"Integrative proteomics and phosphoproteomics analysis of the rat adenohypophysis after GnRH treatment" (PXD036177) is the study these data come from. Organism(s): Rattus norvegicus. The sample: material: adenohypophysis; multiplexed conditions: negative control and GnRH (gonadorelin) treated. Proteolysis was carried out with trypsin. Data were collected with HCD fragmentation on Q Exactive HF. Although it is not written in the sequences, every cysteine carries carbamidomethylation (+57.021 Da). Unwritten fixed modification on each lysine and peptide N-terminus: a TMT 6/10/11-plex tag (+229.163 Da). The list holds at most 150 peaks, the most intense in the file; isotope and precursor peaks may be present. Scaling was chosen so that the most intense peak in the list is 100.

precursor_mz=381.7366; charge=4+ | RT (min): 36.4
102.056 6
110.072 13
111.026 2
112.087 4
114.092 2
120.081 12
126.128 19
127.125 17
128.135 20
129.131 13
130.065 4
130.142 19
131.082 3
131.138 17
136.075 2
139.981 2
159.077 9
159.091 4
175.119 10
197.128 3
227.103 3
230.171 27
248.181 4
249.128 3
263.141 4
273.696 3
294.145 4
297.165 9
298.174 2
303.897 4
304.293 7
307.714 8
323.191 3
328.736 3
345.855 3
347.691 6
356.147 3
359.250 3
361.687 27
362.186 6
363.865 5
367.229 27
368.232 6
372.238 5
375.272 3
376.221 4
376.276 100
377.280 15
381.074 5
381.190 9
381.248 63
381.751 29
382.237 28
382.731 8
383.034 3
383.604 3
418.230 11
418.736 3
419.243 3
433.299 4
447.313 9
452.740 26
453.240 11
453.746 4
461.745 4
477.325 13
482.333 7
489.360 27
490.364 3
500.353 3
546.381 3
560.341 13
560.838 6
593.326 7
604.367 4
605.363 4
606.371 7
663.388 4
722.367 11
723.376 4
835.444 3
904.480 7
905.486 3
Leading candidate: HPEELSLLK
ID confidence: 0.99
Competing matches: none
PTMs: only the fixed ones | Elemental formula: C64[13C]8H120N14[15N]2O19 | Theoretical neutral mass: 1522.9125 Da | Bonds covered: 7 of 8 | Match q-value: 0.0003 | Protein's organism: Rattus norvegicus | Observed mass: 1522.917 Da
What each peak is: imm. E at 102.06, imm. H at 110.07, reporter at 126.13, reporter at 127.13, reporter at 128.14, reporter at 129.13, reporter at 130.14, reporter at 131.14, internal PE at 227.10, tag ion at 230.17, b3(2+) at 297.17, internal PEE at 356.15, y1-NH3 at 359.25, b4(2+) at 361.69, b4(2+)+i at 362.19, b1 at 367.23, b1+i at 368.23, y1 at 376.28, y1+i at 377.28, b5(2+) at 418.23, b5(2+)+i at 418.74, b6-H2O(2+) at 452.74, b6-H2O(2+)+i at 453.24, b6-H2O(2+)+2i at 453.75, b6(2+) at 461.75, y2 at 489.36, y2+i at 490.36, b3 at 593.33, b4 at 722.37, b4+i at 723.38, b5 at 835.44, b6-H2O at 904.48, b6-H2O+i at 905.49